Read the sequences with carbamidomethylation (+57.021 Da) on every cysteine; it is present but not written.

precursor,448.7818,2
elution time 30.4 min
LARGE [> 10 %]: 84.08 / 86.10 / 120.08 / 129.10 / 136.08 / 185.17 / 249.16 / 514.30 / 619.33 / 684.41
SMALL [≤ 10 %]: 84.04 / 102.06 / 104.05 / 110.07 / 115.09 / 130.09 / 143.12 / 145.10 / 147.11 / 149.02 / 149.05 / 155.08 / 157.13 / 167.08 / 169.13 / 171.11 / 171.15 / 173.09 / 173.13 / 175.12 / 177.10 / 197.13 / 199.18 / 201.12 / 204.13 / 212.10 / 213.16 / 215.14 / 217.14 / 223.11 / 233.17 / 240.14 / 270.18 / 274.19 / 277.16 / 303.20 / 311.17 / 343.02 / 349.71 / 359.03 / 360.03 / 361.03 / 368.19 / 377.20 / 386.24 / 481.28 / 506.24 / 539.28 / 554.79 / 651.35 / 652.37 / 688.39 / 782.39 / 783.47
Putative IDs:
- IVGLPNVGK (50%)
- IVGIPNVGK (50%)
Measured neutral mass: 895.549 Da
Fragment ions (best match): 84.08 immonium K-NH3, 86.10 immonium L/I, 129.10 y1-H2O, 130.09 y1-NH3, 143.12 int(GL-CO), 147.11 y1, 171.11 int(GL), 185.17 a2, 204.13 y2, 212.10 int(PN), 213.16 b2, 270.18 b3, 303.20 y3, 311.17 int(PNV), 368.19 int(PNVG), 514.30 y5, 684.41 y7, 783.47 y8

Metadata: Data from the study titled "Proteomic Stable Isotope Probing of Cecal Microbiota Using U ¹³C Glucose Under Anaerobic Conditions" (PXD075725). Sample details: organism: mouse cecal microbiota; treatment: 100% U-13C glucose labelling; medium: deoxygenated M9 medium with 0.3 g/L sodium thioglycolate; setting: anaerobic incubation. The proteins underwent trypsin digestion. MS instrument: Orbitrap Fusion Lumos | fragmentation: HCD.